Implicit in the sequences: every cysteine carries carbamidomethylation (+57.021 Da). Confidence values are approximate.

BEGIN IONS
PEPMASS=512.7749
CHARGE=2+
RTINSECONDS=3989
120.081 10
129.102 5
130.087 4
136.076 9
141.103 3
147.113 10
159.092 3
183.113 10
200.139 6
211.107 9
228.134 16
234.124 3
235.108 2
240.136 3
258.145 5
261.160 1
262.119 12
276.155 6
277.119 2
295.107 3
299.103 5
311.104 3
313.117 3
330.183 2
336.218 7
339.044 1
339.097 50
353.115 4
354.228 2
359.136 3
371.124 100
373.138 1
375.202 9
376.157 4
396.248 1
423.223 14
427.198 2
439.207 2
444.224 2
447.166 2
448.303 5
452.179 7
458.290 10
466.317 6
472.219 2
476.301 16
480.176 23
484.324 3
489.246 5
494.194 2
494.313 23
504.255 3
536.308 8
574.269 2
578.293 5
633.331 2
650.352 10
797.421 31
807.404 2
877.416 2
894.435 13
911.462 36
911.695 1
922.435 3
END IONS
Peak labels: 147.113 [y1] | 276.155 [y2] | 423.223 [y3] | 536.308 [y4] | 650.352 [y5] | 797.421 [y6] | 911.462 [y7] | 228.134 [b2] | 375.202 [b3] | 489.246 [b4] | 129.102 [y1-H2O] | 130.087 [y1-NH3] | 258.145 [y2-H2O] | 894.435 [y7-NH3] | 211.107 [b2-NH3] | 472.219 [b4-NH3] | 200.139 [a2] | 120.081 [F immonium]
Potential peptides:
#1 INFNLFEK 99%
Modifications: none | Theoretical neutral mass: 1023.5389 Da | Share of listed intensity explained: 36% | Bonds covered: 7 of 7 | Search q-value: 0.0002 | From protein: Peptidyl-prolyl cis-trans isomerase (AO090003001047, Q2UJW4) | Neutral mass: 1023.535 Da

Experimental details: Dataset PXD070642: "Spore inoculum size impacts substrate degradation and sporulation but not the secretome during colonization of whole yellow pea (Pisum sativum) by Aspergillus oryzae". Species in the dataset: Lathyrus oleraceus and Aspergillus oryzae RIB40. Sample details: material: aqueous extract of colonized pea; time: 7 days; medium: whole yellow pea (solid-state fermentation). Proteolysis was carried out with trypsin. MS used: Orbitrap Exploris 480.